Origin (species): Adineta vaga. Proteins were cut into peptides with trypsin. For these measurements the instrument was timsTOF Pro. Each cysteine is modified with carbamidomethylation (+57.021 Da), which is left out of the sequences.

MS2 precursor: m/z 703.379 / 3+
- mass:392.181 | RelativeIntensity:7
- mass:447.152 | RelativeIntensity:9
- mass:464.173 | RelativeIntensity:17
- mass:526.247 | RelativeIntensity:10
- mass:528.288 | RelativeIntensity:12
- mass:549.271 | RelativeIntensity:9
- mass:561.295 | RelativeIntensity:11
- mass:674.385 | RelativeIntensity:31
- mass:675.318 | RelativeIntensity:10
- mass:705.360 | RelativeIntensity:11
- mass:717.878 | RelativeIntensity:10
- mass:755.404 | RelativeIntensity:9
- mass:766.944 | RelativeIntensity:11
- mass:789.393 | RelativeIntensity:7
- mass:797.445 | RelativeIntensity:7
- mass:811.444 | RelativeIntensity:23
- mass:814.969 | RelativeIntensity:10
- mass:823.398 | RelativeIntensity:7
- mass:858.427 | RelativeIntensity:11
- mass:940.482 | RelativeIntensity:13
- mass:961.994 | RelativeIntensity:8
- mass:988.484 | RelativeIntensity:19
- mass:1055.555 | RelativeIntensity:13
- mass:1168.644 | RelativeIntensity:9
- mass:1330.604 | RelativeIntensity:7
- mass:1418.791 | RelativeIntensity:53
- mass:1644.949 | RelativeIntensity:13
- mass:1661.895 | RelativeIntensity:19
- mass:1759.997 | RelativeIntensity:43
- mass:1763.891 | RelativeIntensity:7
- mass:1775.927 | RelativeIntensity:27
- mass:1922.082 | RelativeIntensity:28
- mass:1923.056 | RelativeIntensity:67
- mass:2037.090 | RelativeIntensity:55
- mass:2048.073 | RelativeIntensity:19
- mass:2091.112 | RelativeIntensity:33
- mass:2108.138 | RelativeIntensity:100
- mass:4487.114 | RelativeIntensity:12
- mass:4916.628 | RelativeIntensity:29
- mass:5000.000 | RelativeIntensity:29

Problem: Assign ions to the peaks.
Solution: 561.295 [y5]; 674.385 [y6]; 811.444 [y7]; 1055.555 [y9]; 528.288 [y9++]; 1168.644 [y10]; 1418.791 [y12]; 1644.949 [y14]; 1759.997 [y15]; 1923.056 [y16]; 2037.090 [y17]; 464.173 [b4]; 940.482 [b8]; 717.878 [b12++]; 1661.895 [b14]; 1775.927 [b15]; 447.152 [b4-NH3]; 2108.138 [precursor]; 392.181 [internal YDL]

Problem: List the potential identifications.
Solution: ANYDLLHILMIHLNNVSK [fairly high]